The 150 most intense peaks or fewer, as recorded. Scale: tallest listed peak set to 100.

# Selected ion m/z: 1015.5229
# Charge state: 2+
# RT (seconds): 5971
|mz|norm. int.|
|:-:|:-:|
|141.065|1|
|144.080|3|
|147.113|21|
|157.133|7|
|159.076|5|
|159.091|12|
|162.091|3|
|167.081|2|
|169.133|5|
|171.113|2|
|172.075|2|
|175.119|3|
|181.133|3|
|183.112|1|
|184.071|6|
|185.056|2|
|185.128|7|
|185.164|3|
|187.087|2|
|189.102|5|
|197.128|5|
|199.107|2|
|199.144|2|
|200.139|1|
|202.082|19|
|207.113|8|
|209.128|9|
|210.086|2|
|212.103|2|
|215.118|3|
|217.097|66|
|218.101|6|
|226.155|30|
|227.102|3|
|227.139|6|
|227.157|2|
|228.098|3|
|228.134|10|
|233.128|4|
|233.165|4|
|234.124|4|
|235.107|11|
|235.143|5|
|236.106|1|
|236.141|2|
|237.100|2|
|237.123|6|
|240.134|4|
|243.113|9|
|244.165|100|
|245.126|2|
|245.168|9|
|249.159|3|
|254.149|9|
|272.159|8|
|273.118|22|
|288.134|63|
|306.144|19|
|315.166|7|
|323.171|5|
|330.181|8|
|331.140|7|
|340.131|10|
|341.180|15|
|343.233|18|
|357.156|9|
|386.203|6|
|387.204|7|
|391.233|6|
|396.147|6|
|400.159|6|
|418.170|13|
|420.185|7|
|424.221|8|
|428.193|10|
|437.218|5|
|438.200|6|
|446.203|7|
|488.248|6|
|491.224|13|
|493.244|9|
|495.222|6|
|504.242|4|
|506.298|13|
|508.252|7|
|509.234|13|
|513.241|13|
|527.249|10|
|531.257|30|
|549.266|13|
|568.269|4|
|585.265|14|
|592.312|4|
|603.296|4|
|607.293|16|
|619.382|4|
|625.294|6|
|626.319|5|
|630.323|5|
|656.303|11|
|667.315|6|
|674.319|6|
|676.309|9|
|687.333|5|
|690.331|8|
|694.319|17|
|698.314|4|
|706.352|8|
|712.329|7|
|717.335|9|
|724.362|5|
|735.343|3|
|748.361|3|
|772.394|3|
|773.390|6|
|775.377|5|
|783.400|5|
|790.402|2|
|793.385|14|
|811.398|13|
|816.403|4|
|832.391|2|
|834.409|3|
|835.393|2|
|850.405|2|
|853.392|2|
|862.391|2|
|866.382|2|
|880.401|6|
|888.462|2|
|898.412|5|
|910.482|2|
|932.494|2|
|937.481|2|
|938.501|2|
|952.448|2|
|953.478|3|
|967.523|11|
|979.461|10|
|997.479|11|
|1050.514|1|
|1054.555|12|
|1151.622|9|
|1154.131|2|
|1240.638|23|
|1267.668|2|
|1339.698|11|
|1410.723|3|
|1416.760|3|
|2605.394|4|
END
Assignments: 147.11 (y1), 244.17 (y2), 343.23 (y3), 506.30 (y4), 619.38 (y5), 967.52 (y9), 1054.56 (y10), 1240.64 (y11), 1339.70 (y12), 235.11 (b2), 306.14 (b3), 790.40 (b8), 226.16 (y2-H2O), 227.14 (y2-NH3), 217.10 (b2-H2O), 288.13 (b3-H2O), 674.32 (b7-NH3), 772.39 (b8-H2O), 773.39 (b8-NH3), 207.11 (a2), 184.07 (internal SGG-H2O), 202.08 (internal SGG), 254.15 (internal SAL-H2O), 272.16 (internal SAL), 273.12 (internal NSA), 315.17 (internal LNS), 331.14 (internal WSG), 386.20 (internal SALN), 424.22 (internal FIY), 159.09 (Imm-W), 218.10 (b2-H2O M+1), 227.16 (y2-H2O M+1), 245.17 (y2 M+1)
Candidate: FSALNSAVWSGGSFIYVPK
Confidence: high, 98%
Other contenders: -
Mods: none
Calculated mass: 2029.0309 Da
Mass error: +0.2 ppm
Intensity explained: 45%
Cleavages seen: 11 of 18
From protein: FeS assembly protein SufB (sufB, A0A0B6ASY4)
Location: 172-190
Observed mass: 2029.031 Da
Order taken from the database: F1-S2, L4-A7, G11-F14

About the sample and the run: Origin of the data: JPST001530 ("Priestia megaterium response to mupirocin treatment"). The sample under study is from Priestia megaterium NBRC 15308 = ATCC 14581. The digesting enzyme was trypsin. The instrument in this experiment was Q Exactive.